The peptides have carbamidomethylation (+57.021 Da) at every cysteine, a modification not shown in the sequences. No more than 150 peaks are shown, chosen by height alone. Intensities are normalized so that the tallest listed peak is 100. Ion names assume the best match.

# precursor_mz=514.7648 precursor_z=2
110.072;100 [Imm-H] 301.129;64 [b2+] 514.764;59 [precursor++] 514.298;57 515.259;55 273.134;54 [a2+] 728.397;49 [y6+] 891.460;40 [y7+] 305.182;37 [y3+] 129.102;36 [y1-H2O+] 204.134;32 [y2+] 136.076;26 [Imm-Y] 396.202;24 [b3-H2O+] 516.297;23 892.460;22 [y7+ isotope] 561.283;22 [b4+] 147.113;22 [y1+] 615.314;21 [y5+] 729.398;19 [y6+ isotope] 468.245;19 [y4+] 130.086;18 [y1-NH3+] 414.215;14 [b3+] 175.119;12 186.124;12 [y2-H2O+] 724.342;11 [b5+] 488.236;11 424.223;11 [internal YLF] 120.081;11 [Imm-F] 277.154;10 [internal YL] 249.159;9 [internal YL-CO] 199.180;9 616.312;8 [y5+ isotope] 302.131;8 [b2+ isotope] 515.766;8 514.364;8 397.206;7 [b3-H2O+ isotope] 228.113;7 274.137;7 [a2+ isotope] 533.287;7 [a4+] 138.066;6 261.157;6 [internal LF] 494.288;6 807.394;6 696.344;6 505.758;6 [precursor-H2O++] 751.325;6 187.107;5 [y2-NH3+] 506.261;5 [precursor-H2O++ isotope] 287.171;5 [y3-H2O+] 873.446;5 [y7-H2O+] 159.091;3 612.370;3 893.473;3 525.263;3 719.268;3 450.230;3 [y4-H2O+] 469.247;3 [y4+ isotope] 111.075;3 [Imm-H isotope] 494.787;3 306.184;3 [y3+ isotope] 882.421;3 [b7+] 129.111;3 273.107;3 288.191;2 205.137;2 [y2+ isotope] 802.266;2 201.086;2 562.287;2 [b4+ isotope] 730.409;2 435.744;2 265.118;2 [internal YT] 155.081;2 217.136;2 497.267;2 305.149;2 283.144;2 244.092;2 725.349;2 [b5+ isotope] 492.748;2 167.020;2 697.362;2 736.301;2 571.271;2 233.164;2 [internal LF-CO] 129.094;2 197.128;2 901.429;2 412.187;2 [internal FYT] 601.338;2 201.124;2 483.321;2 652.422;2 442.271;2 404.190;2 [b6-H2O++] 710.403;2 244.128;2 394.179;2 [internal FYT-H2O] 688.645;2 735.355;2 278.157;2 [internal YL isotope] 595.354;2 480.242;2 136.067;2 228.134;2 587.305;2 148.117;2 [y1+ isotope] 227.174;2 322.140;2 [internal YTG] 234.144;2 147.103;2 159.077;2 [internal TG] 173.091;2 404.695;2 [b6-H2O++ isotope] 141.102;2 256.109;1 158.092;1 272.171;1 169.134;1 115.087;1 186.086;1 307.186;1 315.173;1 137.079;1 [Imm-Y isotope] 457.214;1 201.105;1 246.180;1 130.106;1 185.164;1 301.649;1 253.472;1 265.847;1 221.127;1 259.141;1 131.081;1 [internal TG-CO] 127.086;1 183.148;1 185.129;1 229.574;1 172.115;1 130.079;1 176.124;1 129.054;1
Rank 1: HYLFYTGK (secure)
PTMs: none
Theoretical neutral mass: 1027.5127 Da
Precursor error: +2.3 ppm
Intensity explained: 71%
Protein match: Small ribosomal subunit protein uS9m (MRPS9, P82933)
Residues: 148-155
Neutral mass: 1027.515 Da

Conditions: Sample: Homo sapiens. Fragmentation | HCD.